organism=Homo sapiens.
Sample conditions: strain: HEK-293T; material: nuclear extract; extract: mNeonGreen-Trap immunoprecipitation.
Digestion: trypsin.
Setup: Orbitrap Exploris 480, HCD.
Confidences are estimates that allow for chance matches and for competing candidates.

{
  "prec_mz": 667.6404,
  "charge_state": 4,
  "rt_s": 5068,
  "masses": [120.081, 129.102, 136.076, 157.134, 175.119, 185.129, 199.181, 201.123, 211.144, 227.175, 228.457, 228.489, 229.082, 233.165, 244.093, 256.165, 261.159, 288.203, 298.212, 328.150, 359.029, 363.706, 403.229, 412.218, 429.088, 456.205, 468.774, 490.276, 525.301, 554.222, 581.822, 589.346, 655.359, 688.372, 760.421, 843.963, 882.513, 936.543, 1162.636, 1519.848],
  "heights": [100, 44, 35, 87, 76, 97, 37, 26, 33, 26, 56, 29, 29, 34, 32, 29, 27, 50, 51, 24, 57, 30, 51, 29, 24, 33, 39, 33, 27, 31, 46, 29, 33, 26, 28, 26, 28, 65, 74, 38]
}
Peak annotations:
120.081,imm(F)
157.134,a2
175.119,y1
185.129,b2
199.181,internal II-CO
211.144,internal LP
227.175,internal II
233.165,internal LF-CO
256.165,internal LAA
261.159,internal LF
298.212,b3
363.706,y6++
412.218,internal PGEK
468.774,y8++
490.276,y4
525.301,internal PGEKL
581.822,y10++
589.346,y5
655.359,y11++
760.421,y13++
936.543,y8
1162.636,y10
1519.848,y13
Likeliest peptide: AIILAAAPGEKLPLFPEPLHVFAPR
Confidence: probable
PTMs: none
Calculated mass: 2666.5312 Da
Precursor error: +0.5 ppm
Bonds covered: 10 of 24
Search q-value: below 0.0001
Neutral mass: 2666.532 Da